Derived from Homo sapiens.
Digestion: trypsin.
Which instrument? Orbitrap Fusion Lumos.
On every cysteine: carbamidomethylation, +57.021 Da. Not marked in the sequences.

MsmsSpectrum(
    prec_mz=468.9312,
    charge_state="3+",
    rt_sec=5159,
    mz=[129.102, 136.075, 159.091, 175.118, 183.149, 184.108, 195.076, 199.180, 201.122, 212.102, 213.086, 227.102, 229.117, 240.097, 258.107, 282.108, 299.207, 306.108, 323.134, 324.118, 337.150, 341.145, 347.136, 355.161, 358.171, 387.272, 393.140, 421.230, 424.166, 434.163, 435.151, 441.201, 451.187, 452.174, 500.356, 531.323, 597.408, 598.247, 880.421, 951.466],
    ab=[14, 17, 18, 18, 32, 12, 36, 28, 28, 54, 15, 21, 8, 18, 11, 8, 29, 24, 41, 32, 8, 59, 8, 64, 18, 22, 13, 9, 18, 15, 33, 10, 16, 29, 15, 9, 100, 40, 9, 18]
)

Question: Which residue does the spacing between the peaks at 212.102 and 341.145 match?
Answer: The interval measures 129.043 and matches glutamate (E), residue mass 129.043.

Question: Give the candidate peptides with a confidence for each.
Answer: NPEQEPIPIVLR
Posterior probability: 99%

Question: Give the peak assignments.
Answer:
m/z 175.118: y(1)
m/z 387.272: y(3)
m/z 500.356: y(4)
m/z 597.408: y(5)
m/z 299.207: y(5)(2+)
m/z 212.102: b(2)
m/z 341.145: b(3)
m/z 598.247: b(5)
m/z 195.076: b(2)-NH3
m/z 323.134: b(3)-H2O
m/z 324.118: b(3)-NH3
m/z 452.174: b(4)-NH3
m/z 184.108: a(2)
m/z 227.102: internal PE
m/z 240.097: internal EQ-H2O
m/z 258.107: internal EQ
m/z 337.150: internal PEQ-H2O
m/z 355.161: internal PEQ

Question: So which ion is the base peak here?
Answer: The ion at m/z 597.408 is y(5), corresponding to the last 5 residues (PIVLR), charge 1+.